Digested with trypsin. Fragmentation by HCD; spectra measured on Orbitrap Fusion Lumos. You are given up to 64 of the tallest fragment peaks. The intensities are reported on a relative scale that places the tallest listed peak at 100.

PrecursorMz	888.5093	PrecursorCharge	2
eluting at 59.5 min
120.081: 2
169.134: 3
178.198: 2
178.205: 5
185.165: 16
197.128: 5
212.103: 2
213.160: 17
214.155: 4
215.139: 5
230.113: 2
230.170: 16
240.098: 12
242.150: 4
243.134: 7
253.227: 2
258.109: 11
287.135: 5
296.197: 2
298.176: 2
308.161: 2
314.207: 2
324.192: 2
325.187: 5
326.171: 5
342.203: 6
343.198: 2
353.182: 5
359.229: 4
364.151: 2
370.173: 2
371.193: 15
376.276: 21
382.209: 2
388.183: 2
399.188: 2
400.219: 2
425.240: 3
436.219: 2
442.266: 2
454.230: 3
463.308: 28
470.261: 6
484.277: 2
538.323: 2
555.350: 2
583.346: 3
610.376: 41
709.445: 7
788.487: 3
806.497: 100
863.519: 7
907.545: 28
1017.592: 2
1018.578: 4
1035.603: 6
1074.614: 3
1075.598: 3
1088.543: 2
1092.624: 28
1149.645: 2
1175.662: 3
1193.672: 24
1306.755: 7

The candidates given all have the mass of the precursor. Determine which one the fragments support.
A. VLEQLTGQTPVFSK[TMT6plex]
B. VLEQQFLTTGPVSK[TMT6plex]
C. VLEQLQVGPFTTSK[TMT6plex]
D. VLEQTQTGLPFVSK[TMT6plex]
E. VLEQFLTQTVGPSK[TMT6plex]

VLEQLTGQTPVFSK[TMT6plex], candidate A.

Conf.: almost certain
Peak identities: 120.081 immonium F, 169.134 internal PV-CO, 185.165 a2, 197.128 internal PV, 212.103 internal QT-H2O, 213.160 b2, 214.155 internal QL-CO, 215.139 internal LT, 230.113 internal QT, 230.170 whole tag, 240.098 internal EQ-H2O, 242.150 internal QL, 243.134 internal LE, 258.109 internal EQ, 287.135 internal TGQ, 298.176 internal TPV, 314.207 a3, 324.192 b3-H2O, 325.187 internal QLT-H2O, 342.203 b3, 343.198 internal QLT, 353.182 internal LEQ-H2O, 371.193 internal LEQ, 376.276 y1, 388.183 internal TGQT, 400.219 internal QLTG, 442.266 a4, 463.308 y2, 470.261 b4, 484.277 internal LEQL, 555.350 a5, 583.346 b5, 610.376 y3, 709.445 y4, 788.487 y5-H2O, 806.497 y5, 907.545 y6, 1017.592 y7-H2O, 1018.578 y7-NH3, 1035.603 y7, 1074.614 y8-H2O, 1075.598 y8-NH3, 1092.624 y8, 1175.662 y9-H2O, 1193.672 y9, 1306.755 y10